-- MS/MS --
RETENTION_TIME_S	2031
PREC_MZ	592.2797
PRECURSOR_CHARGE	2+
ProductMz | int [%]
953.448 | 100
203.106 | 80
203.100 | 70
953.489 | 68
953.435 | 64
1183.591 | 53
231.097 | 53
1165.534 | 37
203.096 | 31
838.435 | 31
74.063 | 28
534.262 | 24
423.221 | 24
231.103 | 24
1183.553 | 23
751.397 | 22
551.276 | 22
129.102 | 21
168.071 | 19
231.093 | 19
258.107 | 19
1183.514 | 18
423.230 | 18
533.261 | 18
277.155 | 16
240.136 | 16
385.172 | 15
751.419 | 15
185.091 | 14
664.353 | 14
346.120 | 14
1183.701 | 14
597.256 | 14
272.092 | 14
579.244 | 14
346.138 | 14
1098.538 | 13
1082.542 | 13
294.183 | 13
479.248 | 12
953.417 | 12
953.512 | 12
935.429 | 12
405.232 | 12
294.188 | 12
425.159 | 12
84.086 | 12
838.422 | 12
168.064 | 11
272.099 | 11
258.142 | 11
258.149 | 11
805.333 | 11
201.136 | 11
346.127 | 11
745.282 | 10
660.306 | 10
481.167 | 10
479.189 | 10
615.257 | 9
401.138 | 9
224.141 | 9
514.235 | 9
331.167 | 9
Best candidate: TEDSSLQEKF
ID confidence: 0.99
Calculated monoisotopic mass: 1182.5404 Da
Precursor mass error: +3.7 ppm
Matched intensity: 31%
Cleavages seen: 6 of 9
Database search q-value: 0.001
Protein match: [F-actin]-monooxygenase MICAL3 (MICAL3, Q7RTP6)
Protein positions: 1534-1543
Measured neutral mass: 1182.545 Da
Residues the ladder does not order: T1-E2, S5-L6, K9-F10
Fragment matches: 203.100 [a2]; 231.097 [b2]; 277.155 [y2-NH3]; 294.183 [y2]; 346.127 [b3]; 423.221 [y3]; 534.262 [y4-NH3]; 551.276 [y4]; 615.257 [b6-H2O]; 751.397 [y6]; 838.435 [y7]; 935.429 [y8-H2O]; 953.448 [y8]; 1183.553 [prec]

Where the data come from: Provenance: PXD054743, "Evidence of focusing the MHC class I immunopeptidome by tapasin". Derived from Homo sapiens. Recorded for this sample: strain: LCL 721.220; material: B-lymphoblast cell line; genotype: HLA-B*44:05 with tapasin; extract: MHC class I immunoaffinity purified peptides, acid eluted; fraction: 2. Protease treatment was omitted before the peptides were measured. Instrument = TripleTOF 5600.